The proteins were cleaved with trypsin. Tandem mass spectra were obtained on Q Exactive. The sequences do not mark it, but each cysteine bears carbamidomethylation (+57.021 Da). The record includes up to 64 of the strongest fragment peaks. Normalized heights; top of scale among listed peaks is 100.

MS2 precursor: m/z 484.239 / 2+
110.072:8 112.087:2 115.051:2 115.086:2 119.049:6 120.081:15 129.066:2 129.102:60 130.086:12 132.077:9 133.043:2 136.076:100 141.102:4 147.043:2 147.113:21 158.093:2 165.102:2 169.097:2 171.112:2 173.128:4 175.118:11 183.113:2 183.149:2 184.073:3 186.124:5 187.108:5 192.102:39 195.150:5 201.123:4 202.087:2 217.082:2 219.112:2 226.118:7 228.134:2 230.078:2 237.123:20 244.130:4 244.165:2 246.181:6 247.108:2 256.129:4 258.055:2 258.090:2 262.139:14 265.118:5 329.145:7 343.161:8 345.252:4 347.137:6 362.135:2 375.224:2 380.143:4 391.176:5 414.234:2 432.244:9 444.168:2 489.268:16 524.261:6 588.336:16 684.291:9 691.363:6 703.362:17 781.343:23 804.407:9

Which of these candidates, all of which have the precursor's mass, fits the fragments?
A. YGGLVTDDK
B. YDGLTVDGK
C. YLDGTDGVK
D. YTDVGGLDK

Final answer: D, YTDVGGLDK. Matched b and y ions: 3 for A, 2 for B, 3 for C and 10 for D.

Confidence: firm
Ions assigned:
147.113,y1 +K
262.139,y2 +D
375.224,y3 +L
432.244,y4 +G
489.268,y5 +G
588.336,y6 +V
703.362,y7 +D
804.407,y8 +T
265.118,b2 +YT
380.143,b3 +D
129.102,y1-H2O
130.086,y1-NH3
244.130,y2-H2O
414.234,y4-H2O
247.108,b2-H2O
362.135,b3-H2O
237.123,a2
115.051,GG internal
171.112,GL internal
217.082,TD internal
228.134,GGL internal
329.145,DVGG internal
343.161,GGLD internal
136.076,immonium Y